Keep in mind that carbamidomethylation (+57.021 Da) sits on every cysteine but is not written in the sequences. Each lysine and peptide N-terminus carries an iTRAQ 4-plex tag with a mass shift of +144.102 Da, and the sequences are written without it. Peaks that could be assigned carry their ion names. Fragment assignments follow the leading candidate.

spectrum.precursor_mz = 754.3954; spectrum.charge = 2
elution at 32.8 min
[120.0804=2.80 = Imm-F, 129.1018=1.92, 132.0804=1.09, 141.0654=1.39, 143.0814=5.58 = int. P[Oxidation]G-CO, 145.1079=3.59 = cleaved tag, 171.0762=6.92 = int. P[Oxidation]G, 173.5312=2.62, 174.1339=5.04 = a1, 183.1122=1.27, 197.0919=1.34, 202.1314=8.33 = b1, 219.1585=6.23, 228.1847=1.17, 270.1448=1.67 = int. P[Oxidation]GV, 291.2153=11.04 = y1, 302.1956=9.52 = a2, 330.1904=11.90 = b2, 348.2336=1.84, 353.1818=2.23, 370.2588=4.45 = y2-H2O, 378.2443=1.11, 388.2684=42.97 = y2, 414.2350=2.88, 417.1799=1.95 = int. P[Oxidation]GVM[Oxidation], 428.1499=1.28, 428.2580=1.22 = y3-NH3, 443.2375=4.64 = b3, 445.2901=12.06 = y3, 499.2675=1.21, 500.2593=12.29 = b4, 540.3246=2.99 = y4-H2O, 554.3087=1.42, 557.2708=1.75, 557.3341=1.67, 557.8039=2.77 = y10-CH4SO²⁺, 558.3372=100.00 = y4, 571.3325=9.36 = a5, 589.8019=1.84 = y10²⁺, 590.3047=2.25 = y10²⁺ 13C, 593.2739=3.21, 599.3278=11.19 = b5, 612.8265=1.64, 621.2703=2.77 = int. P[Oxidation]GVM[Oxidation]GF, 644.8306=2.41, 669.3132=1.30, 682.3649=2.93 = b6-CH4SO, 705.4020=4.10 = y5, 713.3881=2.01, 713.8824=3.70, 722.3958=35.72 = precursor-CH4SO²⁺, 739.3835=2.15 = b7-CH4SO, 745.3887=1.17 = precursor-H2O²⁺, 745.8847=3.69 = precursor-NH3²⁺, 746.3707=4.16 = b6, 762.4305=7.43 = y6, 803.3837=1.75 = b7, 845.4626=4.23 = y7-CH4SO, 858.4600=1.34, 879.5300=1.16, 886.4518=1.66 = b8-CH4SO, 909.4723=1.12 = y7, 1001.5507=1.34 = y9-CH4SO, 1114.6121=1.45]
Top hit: GQP[Oxidation]GVM[Oxidation]GFP[Oxidation]GPK (90%)
Calculated mass: 1506.7744 Da; Precursor error: +1.2 ppm; Share of listed intensity explained: 87%; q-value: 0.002; Measured neutral mass: 1506.776 Da; Residues the ladder does not order: none

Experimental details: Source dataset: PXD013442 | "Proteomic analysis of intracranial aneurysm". The sample under study is from Homo sapiens. Recorded for this sample: material: brain vessel tissue; groups in itraq mix: control and three intracranial aneurysm subgroups (pooled). Digestion: trypsin. For these measurements the instrument was LTQ Orbitrap and fragmentation was done by HCD.